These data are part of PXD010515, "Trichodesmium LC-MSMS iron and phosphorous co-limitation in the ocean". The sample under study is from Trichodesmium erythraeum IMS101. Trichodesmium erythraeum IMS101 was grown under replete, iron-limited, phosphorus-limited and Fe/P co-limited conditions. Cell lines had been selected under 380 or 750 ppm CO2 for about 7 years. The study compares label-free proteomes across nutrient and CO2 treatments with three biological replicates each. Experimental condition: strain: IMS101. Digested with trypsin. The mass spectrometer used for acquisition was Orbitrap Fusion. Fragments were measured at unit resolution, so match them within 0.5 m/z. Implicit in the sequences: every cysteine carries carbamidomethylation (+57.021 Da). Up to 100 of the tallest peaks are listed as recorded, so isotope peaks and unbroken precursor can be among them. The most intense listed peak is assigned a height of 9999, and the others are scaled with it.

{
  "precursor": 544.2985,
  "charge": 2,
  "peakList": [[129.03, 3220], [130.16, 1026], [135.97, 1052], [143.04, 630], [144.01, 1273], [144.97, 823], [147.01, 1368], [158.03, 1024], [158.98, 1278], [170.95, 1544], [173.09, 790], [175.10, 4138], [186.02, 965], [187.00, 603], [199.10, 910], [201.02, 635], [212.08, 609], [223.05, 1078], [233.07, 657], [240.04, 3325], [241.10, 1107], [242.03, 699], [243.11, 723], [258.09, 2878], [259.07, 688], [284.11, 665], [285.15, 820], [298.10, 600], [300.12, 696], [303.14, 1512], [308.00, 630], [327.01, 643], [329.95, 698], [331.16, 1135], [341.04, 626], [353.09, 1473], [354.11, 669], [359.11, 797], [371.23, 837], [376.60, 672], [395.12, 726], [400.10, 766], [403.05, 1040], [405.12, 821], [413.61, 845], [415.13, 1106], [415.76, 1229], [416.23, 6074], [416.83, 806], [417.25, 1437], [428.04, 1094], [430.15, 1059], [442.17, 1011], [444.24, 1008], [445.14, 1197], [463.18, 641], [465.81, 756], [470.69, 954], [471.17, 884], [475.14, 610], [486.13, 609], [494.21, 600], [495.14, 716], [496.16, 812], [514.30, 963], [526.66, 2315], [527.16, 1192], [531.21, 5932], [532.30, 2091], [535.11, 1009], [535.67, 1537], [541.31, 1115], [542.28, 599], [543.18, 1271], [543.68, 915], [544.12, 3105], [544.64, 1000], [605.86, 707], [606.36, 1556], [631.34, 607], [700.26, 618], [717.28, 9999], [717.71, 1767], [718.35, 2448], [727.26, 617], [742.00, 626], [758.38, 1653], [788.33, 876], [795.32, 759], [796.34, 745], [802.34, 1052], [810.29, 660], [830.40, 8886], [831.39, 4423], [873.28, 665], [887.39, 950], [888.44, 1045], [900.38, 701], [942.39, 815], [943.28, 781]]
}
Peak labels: 175.10 (y1); 303.14 (y2); 416.23 (y3); 531.21 (y4); 717.28 (y5); 359.11 (y5++); 830.40 (y6); 415.76 (y6++); 258.09 (b2); 371.23 (b3); 158.03 (y1-NH3); 285.15 (y2-H2O); 700.26 (y5-NH3); 240.04 (b2-H2O); 353.09 (b3-H2O); 535.11 (p-H2O++); 158.98 (imm W); 532.30 (y4 iso1); 831.39 (y6 iso1)
Shortlist:
* EQLWDIKR: 99%
Modifications: none; Chemical formula: C49H78N14O14; Theoretical neutral mass: 1086.5822 Da; Mass error: +0.2 ppm; Neutral mass: 1086.582 Da; Order not fixed by the main ion series: E1-Q2